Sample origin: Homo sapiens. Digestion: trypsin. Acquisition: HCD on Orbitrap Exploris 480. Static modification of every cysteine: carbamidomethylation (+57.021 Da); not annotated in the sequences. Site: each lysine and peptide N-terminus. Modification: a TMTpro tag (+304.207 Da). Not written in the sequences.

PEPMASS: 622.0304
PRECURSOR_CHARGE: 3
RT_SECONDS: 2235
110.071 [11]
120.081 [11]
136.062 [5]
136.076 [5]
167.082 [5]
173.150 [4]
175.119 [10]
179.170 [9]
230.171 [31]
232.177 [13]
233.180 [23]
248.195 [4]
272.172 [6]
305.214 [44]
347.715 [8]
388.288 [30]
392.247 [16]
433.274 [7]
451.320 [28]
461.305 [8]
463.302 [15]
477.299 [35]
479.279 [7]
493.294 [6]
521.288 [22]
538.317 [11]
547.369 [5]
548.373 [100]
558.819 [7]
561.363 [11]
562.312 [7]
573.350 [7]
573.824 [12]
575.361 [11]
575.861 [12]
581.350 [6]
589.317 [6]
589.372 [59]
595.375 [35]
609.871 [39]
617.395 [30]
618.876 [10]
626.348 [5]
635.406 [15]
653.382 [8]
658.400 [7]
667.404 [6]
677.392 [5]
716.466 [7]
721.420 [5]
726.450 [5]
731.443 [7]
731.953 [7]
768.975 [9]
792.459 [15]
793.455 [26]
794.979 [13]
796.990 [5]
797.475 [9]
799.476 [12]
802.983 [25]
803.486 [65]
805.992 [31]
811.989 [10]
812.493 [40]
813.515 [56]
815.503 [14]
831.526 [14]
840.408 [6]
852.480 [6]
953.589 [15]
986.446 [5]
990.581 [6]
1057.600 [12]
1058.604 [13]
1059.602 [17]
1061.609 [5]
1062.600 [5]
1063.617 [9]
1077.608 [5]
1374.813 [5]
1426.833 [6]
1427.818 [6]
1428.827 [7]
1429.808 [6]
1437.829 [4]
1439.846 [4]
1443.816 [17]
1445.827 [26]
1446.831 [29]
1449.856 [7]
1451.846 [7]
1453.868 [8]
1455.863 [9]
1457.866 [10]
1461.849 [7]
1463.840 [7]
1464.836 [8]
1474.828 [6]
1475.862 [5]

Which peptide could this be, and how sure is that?
SEKPVS(ph)PK, 0.99

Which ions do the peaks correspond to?
305.214 is whole tag, 392.247 is b1, 451.320 is y1, 477.299 is b3++, 493.294 is a2, 521.288 is b2, 548.373 is y2, 575.361 is b5++, 575.861 is b5++ M+1, 589.372 is precursor-H3PO4+++, 609.871 is b6-H3PO4++, 617.395 is y3-H3PO4, 658.400 is b7-H3PO4++, 716.466 is y4-H3PO4, 813.515 is y5-H3PO4, 953.589 is b3

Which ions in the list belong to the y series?
y1 and y2.

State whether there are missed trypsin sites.
The peptide contains none.